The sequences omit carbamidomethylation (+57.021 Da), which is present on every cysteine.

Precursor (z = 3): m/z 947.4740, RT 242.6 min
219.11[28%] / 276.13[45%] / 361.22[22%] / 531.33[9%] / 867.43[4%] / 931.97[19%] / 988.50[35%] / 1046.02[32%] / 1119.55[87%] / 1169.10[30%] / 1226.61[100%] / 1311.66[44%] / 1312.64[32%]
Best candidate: FAGIDVFDIEVESESPQAFIDTVRR, 0.90
Modifications: none; Molecular formula: C127H194N32O42; Calculated mass: 2839.4028 Da; Mass error: -0.9 ppm; Bonds covered: 10 of 24; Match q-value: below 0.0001; Taxon: Pseudomonas putida; Neutral mass: 2839.400 Da
Ions assigned:
  219.11 b2
  276.13 b3
  531.33 y4
  867.43 y15²⁺
  931.97 y16²⁺
  988.50 y17²⁺
  1046.02 y18²⁺
  1119.55 y19²⁺
  1169.10 y20²⁺
  1226.61 y21²⁺
  1311.66 y23²⁺

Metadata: The sample was taken from Pseudomonas putida KT2440. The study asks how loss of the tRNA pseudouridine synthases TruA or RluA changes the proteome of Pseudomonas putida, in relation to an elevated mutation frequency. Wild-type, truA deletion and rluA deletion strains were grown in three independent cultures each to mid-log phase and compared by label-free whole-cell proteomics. Conditions of this sample: strain: PaW85 (KT2440 isogenic); material: whole cells; genotype: wild type; medium: M9 glucose + casamino acids; time: mid-log phase. Protease for the digest: trypsin. Instrument | LTQ Orbitrap XL.